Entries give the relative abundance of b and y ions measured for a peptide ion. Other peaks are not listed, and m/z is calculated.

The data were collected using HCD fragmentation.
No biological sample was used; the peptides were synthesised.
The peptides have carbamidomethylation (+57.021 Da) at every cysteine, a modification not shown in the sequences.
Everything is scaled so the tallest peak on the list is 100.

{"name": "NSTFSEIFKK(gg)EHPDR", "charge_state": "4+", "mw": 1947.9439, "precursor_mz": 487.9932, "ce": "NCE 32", "peakList": [[175.119, 36, "y1"], [194.103, 8, "y3^2+"], [202.082, 13, "b2"], [290.146, 6, "y2"], [387.199, 54, "y3"], [390.872, 9, "y8^3+"], [428.567, 19, "y9^3+"], [448.223, 12, "y6^2+"], [471.581, 10, "y10^3+"], [500.592, 81, "y11^3+"], [512.270, 39, "y7^2+"], [524.258, 18, "y4"], [549.614, 53, "y12^3+"], [583.297, 11, "y13^3+"], [585.804, 74, "y8^2+"], [592.285, 7, "b14^3+"], [612.308, 7, "y14^3+"], [642.346, 45, "y9^2+"], [653.300, 15, "y5"], [706.868, 30, "y10^2+"], [750.384, 100, "y11^2+"], [823.918, 21, "y12^2+"], [895.438, 20, "y6"], [1023.533, 6, "y7"], [1170.601, 6, "y8"]]}

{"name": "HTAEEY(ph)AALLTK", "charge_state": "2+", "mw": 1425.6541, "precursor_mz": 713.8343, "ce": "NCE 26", "peakList": [[147.113, 23, "y1"], [239.114, 91, "b2"], [248.160, 55, "y2"], [310.151, 10, "b3"], [361.245, 38, "y3"], [439.194, 12, "b4"], [474.329, 11, "y4"], [477.174, 13, "b8^2+"], [533.716, 6, "b9^2+"], [545.366, 6, "y5"], [616.403, 4, "y6"], [640.782, 12, "b11^2+"], [645.305, 15, "y11^2+"], [859.432, 4, "y7"], [882.303, 6, "b7"], [953.340, 22, "b8"], [988.475, 11, "y8"], [1066.424, 57, "b9"], [1179.508, 39, "b10"], [1188.555, 100, "y10"], [1280.556, 5, "b11"], [1289.602, 39, "y11"]]}

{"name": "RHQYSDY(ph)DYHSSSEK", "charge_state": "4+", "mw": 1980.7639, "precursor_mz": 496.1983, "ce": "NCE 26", "peakList": [[147.113, 20, "y1"], [147.587, 6, "b2^2+"], [211.617, 32, "b3^2+"], [276.155, 2, "y2"], [293.148, 28, "b4^2+"], [294.167, 43, "b2"], [336.664, 12, "b5^2+"], [337.659, 15, "y6^2+"], [363.187, 2, "y3"], [394.178, 13, "b6^2+"], [419.190, 79, "y7^2+"], [422.226, 41, "b3"], [450.219, 9, "y4"], [466.501, 15, "y11^3+"], [476.704, 6, "y8^2+"], [482.514, 15, "b10^3+"], [511.525, 7, "b11^3+"], [515.693, 7, "b7^2+"], [520.856, 7, "y12^3+"], [537.251, 43, "y5"], [540.535, 2, "b12^3+"], [563.542, 17, "y13^3+"], [569.546, 5, "b13^3+"], [573.206, 76, "b8^2+"], [585.289, 12, "b4"], [598.219, 21, "y9^2+"], [612.560, 15, "b14^3+"], [655.732, 46, "y10^2+"], [674.310, 9, "y6"], [699.248, 100, "y11^2+"], [723.267, 2, "b10^2+"], [780.780, 28, "y12^2+"], [787.348, 2, "b6"], [810.299, 1, "b12^2+"], [837.374, 4, "y7"], [844.809, 6, "y13^2+"], [853.815, 2, "b13^2+"], [1145.405, 2, "b8"]]}

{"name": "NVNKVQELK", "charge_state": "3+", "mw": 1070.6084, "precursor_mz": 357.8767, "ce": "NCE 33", "peakList": [[147.113, 100, "y1"], [214.119, 7, "b2"], [260.197, 77, "y2"], [372.734, 18, "y6^2+"], [389.239, 21, "y3"], [429.756, 20, "y7^2+"], [517.298, 38, "y4"], [616.366, 72, "y5"], [744.461, 11, "y6"], [858.504, 3, "y7"]]}

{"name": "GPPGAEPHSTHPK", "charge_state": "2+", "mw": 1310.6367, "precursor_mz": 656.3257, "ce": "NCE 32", "peakList": [[147.113, 2, "y1"], [155.081, 43, "b2"], [244.166, 27, "y2"], [252.134, 3, "b3"], [309.156, 6, "b4"], [380.193, 8, "b5"], [381.224, 3, "y3"], [402.212, 1, "y7^2+"], [482.272, 2, "y4"], [509.235, 12, "b6"], [534.747, 2, "b11^2+"], [569.304, 6, "y5"], [579.289, 18, "y11^2+"], [583.273, 2, "b12^2+"], [627.815, 18, "y12^2+"], [706.363, 4, "y6"], [743.347, 2, "b8"], [803.416, 47, "y7"], [830.379, 2, "b9"], [931.427, 1, "b10"], [932.458, 10, "y8"], [1003.496, 7, "y9"], [1060.517, 19, "y10"], [1068.486, 18, "b11"], [1157.570, 100, "y11"]]}

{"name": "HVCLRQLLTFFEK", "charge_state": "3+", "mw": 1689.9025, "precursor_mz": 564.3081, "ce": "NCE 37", "peakList": [[147.113, 100, "y1"], [237.135, 49, "b2"], [276.155, 21, "y2"], [397.708, 17, "b6^2+"], [423.224, 21, "y3"], [454.250, 61, "b7^2+"], [510.792, 51, "b8^2+"], [561.316, 73, "b9^2+"], [634.850, 22, "b10^2+"], [666.350, 17, "b5"], [727.895, 29, "y11^2+"], [1121.625, 14, "b9"]]}

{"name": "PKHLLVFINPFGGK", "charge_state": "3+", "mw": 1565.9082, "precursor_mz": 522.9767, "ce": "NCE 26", "peakList": [[147.113, 8, "y1"], [204.134, 3, "y2"], [226.155, 6, "b2"], [238.653, 2, "b4^2+"], [253.142, 17, "y5^2+"], [261.156, 19, "y3"], [295.195, 10, "b5^2+"], [310.164, 9, "y6^2+"], [344.729, 44, "b6^2+"], [366.706, 6, "y7^2+"], [408.224, 8, "y4"], [418.263, 48, "b7^2+"], [440.240, 8, "y8^2+"], [474.805, 30, "b8^2+"], [476.298, 15, "b4"], [489.774, 2, "y9^2+"], [505.277, 100, "y5"], [531.827, 27, "b9^2+"], [589.382, 20, "b5"], [619.320, 100, "y6"], [671.388, 2, "y12^2+"], [688.450, 29, "b6"], [732.404, 56, "y7"], [735.435, 3, "y13^2+"], [835.519, 37, "b7"], [879.472, 58, "y8"], [948.603, 8, "b8"], [978.541, 16, "y9"], [1062.646, 6, "b9"]]}

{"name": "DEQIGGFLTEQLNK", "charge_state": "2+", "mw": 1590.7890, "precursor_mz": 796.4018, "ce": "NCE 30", "peakList": [[147.113, 7, "y1"], [245.077, 36, "b2"], [261.156, 17, "y2"], [373.135, 82, "b3"], [374.240, 9, "y3"], [486.219, 12, "b4"], [502.298, 11, "y4"], [543.241, 2, "b5"], [600.262, 3, "b6"], [631.341, 11, "y5"], [674.367, 1, "y12^2+"], [732.389, 24, "y6"], [747.331, 3, "b7"], [845.473, 21, "y7"], [860.415, 3, "b8"], [961.463, 1, "b9"], [992.541, 9, "y8"], [1049.563, 24, "y9"], [1106.584, 100, "y10"], [1219.668, 28, "y11"], [1347.727, 1, "y12"]]}

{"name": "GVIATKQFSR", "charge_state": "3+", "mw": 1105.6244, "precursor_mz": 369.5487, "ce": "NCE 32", "peakList": [[157.097, 21, "b2"], [175.119, 15, "y1"], [262.151, 12, "y2"], [270.181, 3, "b3"], [333.190, 29, "y5^2+"], [383.714, 25, "y6^2+"], [409.219, 42, "y3"], [419.233, 36, "y7^2+"], [466.764, 3, "b9^2+"], [475.775, 8, "y8^2+"], [537.278, 100, "y4"], [665.373, 43, "y5"], [766.421, 37, "y6"], [837.458, 20, "y7"]]}

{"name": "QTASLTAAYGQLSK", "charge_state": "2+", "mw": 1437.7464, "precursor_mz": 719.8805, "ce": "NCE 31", "peakList": [[147.113, 8, "y1"], [230.114, 27, "b2"], [234.145, 23, "y2"], [301.151, 9, "b3"], [347.229, 17, "y3"], [388.183, 7, "b4"], [475.287, 8, "y4"], [501.267, 1, "b5"], [532.309, 40, "y5"], [695.372, 46, "y6"], [744.389, 2, "b8"], [766.409, 53, "y7"], [837.446, 60, "y8"], [938.494, 100, "y9"], [1051.578, 26, "y10"], [1138.610, 32, "y11"], [1209.647, 37, "y12"], [1292.648, 1, "b13"], [1310.695, 5, "y13"]]}

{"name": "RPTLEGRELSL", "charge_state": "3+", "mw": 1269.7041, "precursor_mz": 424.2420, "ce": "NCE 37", "peakList": [[132.102, 100, "y1"], [219.134, 25, "y2"], [254.161, 33, "b2"], [355.209, 39, "b3"], [405.733, 49, "b7^2+"], [468.293, 24, "b4"], [470.254, 69, "b8^2+"], [526.796, 17, "b9^2+"], [570.312, 18, "b10^2+"], [597.336, 19, "b5"], [654.357, 10, "b6"], [674.383, 28, "y6"], [803.426, 17, "y7"], [939.501, 4, "b8"]]}

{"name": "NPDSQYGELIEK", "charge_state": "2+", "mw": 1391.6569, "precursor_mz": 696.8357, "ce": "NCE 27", "peakList": [[147.113, 12, "y1"], [212.103, 24, "b2"], [276.155, 27, "y2"], [327.130, 8, "b3"], [389.239, 15, "y3"], [414.162, 13, "b4"], [502.324, 15, "y4"], [542.221, 8, "b5"], [639.814, 100, "y11^2+"], [688.388, 42, "y6"], [705.284, 8, "b6"], [851.451, 57, "y7"], [891.348, 4, "b8"], [979.509, 16, "y8"], [1004.432, 6, "b9"], [1066.542, 42, "y9"], [1117.516, 4, "b10"], [1181.568, 21, "y10"], [1246.559, 2, "b11"]]}

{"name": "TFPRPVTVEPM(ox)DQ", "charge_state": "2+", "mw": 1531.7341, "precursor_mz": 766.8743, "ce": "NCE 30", "peakList": [[147.076, 8, "y1"], [249.123, 5, "b2"], [262.103, 14, "y2"], [409.139, 7, "y3"], [502.277, 6, "b4"], [506.192, 86, "y4"], [635.234, 3, "y5"], [642.816, 7, "y11^2+"], [698.398, 5, "b6"], [799.446, 4, "b7"], [898.515, 16, "b8"], [1027.557, 100, "b9"], [1031.471, 1, "y9"], [1271.645, 7, "b11"], [1284.625, 8, "y11"], [1386.672, 3, "b12"]]}

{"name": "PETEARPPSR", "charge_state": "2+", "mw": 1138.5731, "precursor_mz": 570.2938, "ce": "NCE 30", "peakList": [[175.119, 47, "y1"], [227.103, 28, "b2"], [328.150, 5, "b3"], [342.201, 60, "y6^2+"], [456.257, 64, "y4"], [457.246, 100, "y8^2+"], [521.767, 6, "y9^2+"], [683.395, 6, "y6"], [684.331, 40, "b6"], [965.469, 30, "b9"]]}